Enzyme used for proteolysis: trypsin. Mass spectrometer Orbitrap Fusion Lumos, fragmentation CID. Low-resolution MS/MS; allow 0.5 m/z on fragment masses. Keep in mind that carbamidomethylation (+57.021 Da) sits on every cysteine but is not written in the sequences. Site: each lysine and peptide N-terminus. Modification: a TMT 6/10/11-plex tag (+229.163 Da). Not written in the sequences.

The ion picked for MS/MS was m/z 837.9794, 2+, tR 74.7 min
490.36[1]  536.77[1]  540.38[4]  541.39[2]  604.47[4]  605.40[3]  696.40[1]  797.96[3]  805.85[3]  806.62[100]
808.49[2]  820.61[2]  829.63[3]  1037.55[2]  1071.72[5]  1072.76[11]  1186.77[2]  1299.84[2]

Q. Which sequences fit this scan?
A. M[Oxidation]LNPPAEVTTK, probability 95%

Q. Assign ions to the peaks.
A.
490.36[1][b2]  536.77[1][n/a]  540.38[4][n/a]  541.39[2][n/a]  604.47[4][b3]  605.40[3][n/a]  696.40[1][n/a]  797.96[3][n/a]  805.85[3][n/a]  806.62[100][y5]
808.49[2][n/a]  820.61[2][n/a]  829.63[3][n/a]  1037.55[2][n/a]  1071.72[5][y8]  1072.76[11][n/a]  1186.77[2][n/a]  1299.84[2][b10]

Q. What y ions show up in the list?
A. y5 and y8.

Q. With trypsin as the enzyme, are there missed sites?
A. There are none.

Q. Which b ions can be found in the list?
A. b2, b3 and b10.